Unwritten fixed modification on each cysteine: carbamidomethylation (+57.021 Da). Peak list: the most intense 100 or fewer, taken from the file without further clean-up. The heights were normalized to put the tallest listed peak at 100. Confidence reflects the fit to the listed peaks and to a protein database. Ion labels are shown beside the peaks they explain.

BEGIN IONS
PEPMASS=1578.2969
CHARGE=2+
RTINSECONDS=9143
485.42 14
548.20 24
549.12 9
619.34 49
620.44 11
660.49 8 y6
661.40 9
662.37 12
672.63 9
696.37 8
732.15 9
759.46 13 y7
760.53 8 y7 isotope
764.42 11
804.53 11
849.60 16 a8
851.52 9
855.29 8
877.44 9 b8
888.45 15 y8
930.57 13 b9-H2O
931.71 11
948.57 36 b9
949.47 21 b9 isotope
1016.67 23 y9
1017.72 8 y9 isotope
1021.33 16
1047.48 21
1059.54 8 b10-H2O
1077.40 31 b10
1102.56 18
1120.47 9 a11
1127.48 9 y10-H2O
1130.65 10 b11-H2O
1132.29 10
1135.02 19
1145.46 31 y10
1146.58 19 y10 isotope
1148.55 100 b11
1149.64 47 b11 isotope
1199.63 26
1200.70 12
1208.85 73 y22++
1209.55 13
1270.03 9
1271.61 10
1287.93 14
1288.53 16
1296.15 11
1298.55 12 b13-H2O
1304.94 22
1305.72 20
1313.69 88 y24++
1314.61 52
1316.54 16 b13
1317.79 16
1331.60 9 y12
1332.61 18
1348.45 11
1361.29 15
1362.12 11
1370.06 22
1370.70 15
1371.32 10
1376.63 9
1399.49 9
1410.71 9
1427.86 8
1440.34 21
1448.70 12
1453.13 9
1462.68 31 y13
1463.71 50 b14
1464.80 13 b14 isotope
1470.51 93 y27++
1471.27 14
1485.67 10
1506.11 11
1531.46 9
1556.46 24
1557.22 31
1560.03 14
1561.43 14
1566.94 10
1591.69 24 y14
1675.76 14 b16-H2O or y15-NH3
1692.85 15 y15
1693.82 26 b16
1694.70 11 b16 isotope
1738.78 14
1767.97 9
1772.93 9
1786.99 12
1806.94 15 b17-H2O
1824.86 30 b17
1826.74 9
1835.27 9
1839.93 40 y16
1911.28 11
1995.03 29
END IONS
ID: TDTVLPIHAEAPAFTEMSVEQEVLETGIK, probability 99%
Modifications: none
Elemental formula: C139H223N33O48S
Bonds covered: 17 of 28
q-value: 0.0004

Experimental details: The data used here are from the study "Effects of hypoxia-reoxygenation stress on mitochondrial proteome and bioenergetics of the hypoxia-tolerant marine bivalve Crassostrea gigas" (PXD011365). Sample source (organism): Magallana gigas. Conditions of this sample: material: gill mitochondria; extract: phosphoprotein-enriched mitochondrial proteins. Digested with trypsin. Fragmentation = CID. Low-resolution MS/MS; allow 0.5 m/z on fragment masses.